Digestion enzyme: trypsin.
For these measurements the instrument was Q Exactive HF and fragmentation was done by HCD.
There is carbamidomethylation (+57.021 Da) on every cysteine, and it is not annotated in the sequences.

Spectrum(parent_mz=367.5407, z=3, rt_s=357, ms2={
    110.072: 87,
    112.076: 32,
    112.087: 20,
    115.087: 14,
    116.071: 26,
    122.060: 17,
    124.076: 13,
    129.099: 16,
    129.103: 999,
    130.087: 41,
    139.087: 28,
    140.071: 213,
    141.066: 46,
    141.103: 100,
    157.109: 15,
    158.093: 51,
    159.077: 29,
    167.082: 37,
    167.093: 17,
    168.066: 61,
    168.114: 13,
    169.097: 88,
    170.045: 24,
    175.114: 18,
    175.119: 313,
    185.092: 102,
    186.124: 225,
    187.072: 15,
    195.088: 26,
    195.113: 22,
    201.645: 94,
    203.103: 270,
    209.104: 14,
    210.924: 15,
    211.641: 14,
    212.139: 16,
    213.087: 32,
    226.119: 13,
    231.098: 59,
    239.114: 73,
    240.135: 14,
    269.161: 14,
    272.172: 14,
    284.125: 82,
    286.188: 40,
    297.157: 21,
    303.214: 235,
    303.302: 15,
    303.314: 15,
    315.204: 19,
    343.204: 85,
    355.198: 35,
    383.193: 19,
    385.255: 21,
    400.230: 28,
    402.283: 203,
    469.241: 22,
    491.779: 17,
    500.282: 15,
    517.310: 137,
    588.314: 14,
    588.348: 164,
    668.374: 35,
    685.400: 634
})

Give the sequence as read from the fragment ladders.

The 3+ precursor at m/z 367.5407 corresponds to a neutral mass of 1099.600 Da.

y ladder from the C-terminus, baseline water + proton = 19.018:
y1 175.119: +156.101 = R
y2 303.214: +128.095 = K
y3 402.283: +99.069 = V
y4 517.310: +115.027 = D
y5 588.348: +71.038 = A
y6 685.400: +97.052 = P
MH+ exceeds the last y ion by 415.21, corresponding to an unresolved gap

Reading, N- to C-terminus: <415.21>PADVKR (unresolved stretches are given as masses).

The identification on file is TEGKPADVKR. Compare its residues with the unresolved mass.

TEGK weighs 415.207, for the gap of 415.21.
Total: 1099.599 Da calculated, 1099.600 Da from the precursor.

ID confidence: high, 99%
Ions assigned:
112.09,Imm-R-NH3
141.10,internal PA-CO
157.11,y1-H2O+
158.09,y1-NH3+
159.08,internal EG-CO
169.10,internal PA
175.12,y1+
186.12,internal GK
187.07,internal EG
201.65,y3++
203.10,a2+
213.09,b2-H2O+
231.10,b2+
284.13,internal PAD
286.19,y2-NH3+
303.21,y2+
343.20,y6++
383.19,internal PADV
385.26,y3-NH3+
402.28,y3+
500.28,y9++
517.31,y4+
588.35,y5+
668.37,y6-NH3+
685.40,y6+